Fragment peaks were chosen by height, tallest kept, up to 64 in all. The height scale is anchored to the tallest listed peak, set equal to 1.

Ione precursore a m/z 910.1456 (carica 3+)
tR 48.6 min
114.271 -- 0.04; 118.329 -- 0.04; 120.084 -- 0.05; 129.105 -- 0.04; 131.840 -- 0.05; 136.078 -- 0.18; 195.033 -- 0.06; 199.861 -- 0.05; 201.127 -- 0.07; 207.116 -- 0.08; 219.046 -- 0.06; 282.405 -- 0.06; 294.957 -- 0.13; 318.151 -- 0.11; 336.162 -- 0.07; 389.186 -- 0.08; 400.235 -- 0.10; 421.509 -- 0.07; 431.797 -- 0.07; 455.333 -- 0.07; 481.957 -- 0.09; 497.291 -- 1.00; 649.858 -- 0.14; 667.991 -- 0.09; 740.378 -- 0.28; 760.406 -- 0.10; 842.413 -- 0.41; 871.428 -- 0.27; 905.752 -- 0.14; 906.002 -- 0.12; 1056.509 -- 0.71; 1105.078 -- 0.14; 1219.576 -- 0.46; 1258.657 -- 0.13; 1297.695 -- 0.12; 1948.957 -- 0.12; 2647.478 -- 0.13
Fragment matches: a2+ (129.105), imm Y (136.078), y4+ (400.235), y5+ (497.291), y7+ (740.378), y8+ (871.428), y10+ (1056.509), y11+ (1219.576)
Ranked matches: {"GVINLKDATSKVALVYGQMNEPPGAR": 0.60}
Precursor neutral mass: 2727.415 Da

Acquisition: Origin (species): Homo sapiens. Fragmentation type: HCD.